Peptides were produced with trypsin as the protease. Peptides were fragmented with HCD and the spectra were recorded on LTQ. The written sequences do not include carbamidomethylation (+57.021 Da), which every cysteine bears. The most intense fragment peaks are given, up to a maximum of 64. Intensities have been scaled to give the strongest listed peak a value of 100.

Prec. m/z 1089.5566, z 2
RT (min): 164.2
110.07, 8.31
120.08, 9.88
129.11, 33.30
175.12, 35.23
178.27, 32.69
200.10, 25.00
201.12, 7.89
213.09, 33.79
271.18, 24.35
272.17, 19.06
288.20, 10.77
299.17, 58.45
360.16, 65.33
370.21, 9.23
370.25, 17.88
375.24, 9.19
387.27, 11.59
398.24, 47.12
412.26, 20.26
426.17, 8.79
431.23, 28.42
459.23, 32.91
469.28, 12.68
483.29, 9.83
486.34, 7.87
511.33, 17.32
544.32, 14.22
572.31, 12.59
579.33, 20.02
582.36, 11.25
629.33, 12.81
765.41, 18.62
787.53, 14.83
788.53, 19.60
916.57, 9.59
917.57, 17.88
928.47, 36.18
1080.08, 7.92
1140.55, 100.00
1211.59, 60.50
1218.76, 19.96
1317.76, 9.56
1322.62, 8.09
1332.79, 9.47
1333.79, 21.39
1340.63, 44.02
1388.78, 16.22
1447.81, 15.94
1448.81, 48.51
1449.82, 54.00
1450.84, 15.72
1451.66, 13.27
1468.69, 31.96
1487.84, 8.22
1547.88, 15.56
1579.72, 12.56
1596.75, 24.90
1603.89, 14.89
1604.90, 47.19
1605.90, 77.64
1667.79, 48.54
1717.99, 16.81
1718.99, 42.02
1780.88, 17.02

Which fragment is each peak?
{"1140.55": "y9", "1211.59": "y10", "299.17": "b4", "1667.79": "y14", "398.24": "b5", "1340.63": "y11", "928.47": "y7", "175.12": "y1", "213.09": "int. PD", "1468.69": "y12", "200.10": "b3", "1596.75": "y13", "271.18": "y2-NH3", "412.26": "int. VIAQ", "579.33": "y5", "765.41": "y6", "370.25": "a5", "511.33": "b6", "1780.88": "y15", "1451.66": "y12-NH3", "1579.72": "y13-NH3", "582.36": "b7", "288.20": "y2", "120.08": "imm F", "375.24": "y3", "1322.62": "y11-H2O", "201.12": "int. SI"}

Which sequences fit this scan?
1) GAAVVIAQQEAPDYWGFSIR (99%)

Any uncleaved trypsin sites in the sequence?
Missed cleavages: none.

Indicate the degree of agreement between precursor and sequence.
The calculated m/z equals 1089.5526; accordingly, the error equals +3.7 ppm.